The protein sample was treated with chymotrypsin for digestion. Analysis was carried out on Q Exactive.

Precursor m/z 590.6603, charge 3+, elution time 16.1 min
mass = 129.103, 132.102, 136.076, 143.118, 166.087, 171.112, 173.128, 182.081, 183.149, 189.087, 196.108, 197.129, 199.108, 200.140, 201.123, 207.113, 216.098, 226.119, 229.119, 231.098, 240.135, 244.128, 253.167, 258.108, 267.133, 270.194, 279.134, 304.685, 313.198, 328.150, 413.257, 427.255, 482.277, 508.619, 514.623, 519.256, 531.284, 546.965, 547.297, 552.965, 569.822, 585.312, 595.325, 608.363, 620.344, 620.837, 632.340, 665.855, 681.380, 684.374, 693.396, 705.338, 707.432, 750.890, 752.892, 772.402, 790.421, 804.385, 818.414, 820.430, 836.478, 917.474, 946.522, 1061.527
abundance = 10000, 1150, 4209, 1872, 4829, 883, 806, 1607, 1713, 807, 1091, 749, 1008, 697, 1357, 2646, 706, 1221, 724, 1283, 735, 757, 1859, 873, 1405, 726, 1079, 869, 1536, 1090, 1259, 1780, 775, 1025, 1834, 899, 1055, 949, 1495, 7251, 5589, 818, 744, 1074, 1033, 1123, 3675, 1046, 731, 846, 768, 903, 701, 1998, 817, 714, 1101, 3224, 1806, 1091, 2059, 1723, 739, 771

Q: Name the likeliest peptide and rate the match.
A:
1) IRQARVELGDTQRDL, 99%

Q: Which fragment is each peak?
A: 132.102 -> y1 | 229.119 -> y2-H2O | 253.167 -> b2-NH3 | 270.194 -> b2 | 304.685 -> b5-NH3(2+) | 313.198 -> b5(2+) | 427.255 -> b7(2+) | 531.284 -> y4 | 552.965 -> y14(3+) | 569.822 -> b10(2+) | 608.363 -> b5-NH3 | 620.344 -> b11(2+) | 632.340 -> y5 | 684.374 -> b12(2+) | 707.432 -> b6-NH3 | 750.890 -> y13(2+) | 804.385 -> y7 | 820.430 -> y14-NH3(2+) | 836.478 -> b7-NH3 | 917.474 -> y8